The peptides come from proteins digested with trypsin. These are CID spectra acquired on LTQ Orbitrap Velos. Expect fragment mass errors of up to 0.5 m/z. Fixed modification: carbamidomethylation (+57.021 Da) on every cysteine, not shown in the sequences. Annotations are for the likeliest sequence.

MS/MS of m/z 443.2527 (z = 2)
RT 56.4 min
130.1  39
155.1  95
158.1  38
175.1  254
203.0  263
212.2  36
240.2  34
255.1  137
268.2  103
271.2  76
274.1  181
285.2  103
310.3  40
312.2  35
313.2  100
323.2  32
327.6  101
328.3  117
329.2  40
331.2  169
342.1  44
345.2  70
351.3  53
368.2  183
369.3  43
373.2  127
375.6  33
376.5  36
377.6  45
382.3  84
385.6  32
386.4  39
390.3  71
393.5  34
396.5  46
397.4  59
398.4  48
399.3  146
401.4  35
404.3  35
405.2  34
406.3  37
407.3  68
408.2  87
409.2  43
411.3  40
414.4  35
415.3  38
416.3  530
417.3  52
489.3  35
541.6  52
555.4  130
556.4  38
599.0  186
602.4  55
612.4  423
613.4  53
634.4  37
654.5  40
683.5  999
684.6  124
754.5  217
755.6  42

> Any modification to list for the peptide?
The answer is no.

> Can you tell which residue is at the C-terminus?
Arginine, i.e. R.

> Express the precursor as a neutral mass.
Subtract 1.00728 from the m/z and multiply the result by 2: 884.491 Da.

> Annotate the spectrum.
345.2,y3
612.4,y6
683.5,y7
754.5,y8
203.0,b2
158.1,y1-NH3
328.3,y3-NH3
175.1,y1 or a2
274.1,b3 or y2
613.4,y6 13C
684.6,y7 13C
755.6,y8 13C

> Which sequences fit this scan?
MAAPAVAVR - 0.95

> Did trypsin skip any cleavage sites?
Zero missed sites.

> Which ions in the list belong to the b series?
b2.